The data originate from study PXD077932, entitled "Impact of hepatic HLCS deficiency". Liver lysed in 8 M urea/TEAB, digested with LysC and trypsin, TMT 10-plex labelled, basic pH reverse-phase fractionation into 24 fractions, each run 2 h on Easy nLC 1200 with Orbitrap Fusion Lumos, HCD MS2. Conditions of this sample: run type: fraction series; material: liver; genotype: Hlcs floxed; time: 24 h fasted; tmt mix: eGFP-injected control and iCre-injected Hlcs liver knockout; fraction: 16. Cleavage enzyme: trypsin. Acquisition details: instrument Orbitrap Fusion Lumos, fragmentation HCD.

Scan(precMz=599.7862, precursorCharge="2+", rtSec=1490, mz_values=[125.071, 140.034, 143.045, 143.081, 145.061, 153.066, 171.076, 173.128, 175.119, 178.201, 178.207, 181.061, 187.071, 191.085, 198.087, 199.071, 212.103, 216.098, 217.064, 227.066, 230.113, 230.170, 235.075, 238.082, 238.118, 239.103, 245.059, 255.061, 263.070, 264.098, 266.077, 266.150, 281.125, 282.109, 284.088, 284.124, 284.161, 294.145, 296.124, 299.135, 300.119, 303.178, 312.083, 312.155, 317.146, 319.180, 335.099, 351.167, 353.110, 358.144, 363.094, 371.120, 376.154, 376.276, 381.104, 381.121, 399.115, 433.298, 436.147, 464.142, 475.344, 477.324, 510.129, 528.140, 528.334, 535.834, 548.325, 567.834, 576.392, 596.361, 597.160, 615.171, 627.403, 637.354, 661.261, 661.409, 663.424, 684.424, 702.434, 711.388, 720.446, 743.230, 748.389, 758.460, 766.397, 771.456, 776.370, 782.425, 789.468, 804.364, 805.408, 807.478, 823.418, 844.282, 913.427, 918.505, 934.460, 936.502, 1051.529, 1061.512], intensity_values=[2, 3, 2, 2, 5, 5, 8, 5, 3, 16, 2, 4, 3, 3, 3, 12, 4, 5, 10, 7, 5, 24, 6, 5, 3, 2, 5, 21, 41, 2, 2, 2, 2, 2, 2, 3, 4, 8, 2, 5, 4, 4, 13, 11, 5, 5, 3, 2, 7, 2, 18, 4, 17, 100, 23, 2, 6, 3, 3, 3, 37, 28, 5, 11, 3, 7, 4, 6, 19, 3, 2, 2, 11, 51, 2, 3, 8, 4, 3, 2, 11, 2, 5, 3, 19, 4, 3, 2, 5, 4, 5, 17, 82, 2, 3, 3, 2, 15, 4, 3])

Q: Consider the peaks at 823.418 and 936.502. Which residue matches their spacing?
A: Difference 113.084, in line with leucine or isoleucine (L/I) (residue mass 113.084).

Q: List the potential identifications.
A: M[+15.9949]DLGEC[+57.0215]TK[+229.1629] [99%]

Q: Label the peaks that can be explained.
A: 376.276 [y1], 477.324 [y2], 637.354 [y3], 766.397 [y4], 823.418 [y5], 936.502 [y6], 1051.529 [y7], 263.070 [b2], 376.154 [b3], 748.389 [y4-H2O], 805.408 [y5-H2O], 199.071 [b2-CH4SO], 245.059 [b2-H2O], 312.155 [b3-CH4SO], 358.144 [b3-H2O], 235.075 [a2], 187.071 [internal-GE], 230.170 [tag ion]

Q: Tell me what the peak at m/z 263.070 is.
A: m/z 263.070 is assigned as b2, that is, the first 2 residues (MD), charge 1+.

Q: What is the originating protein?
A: Putative RNA-binding protein Luc7-like 1 (Luc7l, Q9CYI4), residues 54 to 61.